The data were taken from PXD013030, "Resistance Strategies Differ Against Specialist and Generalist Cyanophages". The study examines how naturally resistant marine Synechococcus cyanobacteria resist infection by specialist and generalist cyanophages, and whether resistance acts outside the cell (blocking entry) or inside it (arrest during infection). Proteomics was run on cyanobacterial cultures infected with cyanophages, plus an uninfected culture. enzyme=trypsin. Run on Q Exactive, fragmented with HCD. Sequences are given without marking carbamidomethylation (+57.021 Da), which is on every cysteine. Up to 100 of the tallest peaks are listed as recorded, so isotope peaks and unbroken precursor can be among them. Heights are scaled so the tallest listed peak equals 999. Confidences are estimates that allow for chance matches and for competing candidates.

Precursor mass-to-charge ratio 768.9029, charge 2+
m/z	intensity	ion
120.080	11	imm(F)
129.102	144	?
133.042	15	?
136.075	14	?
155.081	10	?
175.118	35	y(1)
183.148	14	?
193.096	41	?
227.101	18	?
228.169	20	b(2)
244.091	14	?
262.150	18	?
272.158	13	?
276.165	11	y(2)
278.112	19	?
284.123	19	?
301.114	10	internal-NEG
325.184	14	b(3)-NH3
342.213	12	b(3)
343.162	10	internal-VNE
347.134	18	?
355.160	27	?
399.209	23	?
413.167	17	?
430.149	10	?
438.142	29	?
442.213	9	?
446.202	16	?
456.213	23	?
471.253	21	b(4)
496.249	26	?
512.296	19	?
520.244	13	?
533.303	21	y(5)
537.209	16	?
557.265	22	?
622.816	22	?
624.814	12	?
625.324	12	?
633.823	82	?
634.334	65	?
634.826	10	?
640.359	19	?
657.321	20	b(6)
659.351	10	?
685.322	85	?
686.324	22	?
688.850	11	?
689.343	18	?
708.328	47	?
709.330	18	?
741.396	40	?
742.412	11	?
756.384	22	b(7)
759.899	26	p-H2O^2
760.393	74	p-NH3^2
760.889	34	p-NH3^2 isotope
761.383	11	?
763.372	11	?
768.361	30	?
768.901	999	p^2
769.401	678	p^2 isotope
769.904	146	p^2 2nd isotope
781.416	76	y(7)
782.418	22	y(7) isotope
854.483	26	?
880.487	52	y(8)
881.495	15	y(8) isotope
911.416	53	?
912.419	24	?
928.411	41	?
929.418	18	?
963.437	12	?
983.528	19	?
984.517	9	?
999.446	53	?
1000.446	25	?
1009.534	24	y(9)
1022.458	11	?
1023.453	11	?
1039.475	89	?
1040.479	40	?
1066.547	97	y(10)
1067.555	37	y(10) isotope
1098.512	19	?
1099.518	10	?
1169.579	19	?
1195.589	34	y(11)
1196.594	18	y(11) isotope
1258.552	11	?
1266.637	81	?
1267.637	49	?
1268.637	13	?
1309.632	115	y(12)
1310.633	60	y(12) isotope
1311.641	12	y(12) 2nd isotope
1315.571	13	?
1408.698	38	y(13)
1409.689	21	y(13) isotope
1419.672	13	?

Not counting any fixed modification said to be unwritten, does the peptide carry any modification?
Nope.

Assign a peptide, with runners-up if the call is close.
KVNEGEVFTGSITR
Match confidence: near certain, 99%
Next best: nothing close

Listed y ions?
y1, y2, y5, y7, y8, y9, y10, y11, y12 and y13.

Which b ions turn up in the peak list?
b2, b3, b4, b6 and b7.

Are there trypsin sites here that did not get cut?
1 altogether: after K1.